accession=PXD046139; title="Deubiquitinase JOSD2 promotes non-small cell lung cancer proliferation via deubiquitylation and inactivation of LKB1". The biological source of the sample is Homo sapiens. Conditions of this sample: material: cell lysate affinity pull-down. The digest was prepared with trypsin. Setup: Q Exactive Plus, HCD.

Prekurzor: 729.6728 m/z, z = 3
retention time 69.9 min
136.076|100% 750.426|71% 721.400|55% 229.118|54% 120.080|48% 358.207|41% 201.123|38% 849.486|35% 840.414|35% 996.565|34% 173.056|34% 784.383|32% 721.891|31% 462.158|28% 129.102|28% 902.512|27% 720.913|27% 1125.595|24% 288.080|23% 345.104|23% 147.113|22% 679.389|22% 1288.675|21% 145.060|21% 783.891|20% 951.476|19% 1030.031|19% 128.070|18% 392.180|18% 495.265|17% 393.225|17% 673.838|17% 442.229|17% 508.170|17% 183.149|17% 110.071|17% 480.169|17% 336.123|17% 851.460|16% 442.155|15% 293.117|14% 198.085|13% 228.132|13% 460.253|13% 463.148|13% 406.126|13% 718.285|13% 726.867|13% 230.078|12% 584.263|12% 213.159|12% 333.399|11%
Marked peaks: imm H at 110.07, imm F at 120.08, y1-H2O at 129.10, imm Y at 136.08, a2 at 145.06, y1 at 147.11, b2 at 173.06, int. ID-CO at 201.12, int. ID at 229.12, int. GDG at 230.08, b3 at 288.08, b4 at 345.10, y3 at 358.21, int. YID at 392.18, int. AALH at 393.23, a5 at 480.17, y4 at 495.27, b5 at 508.17, y6 at 679.39, y7 at 750.43, y13++ at 783.89, y14++ at 840.41, y8 at 849.49, y9 at 996.57, y10 at 1125.60, y11 at 1288.68
Top hit: DGDGYIDYYEFVAALHPNK
Estimated confidence: 0.99
Modified residues: none | Molecular formula: C101H139N23O32 | Calculated mass: 2185.9956 Da | Explained intensity: 62% | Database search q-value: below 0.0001 | Neutral mass: 2185.997 Da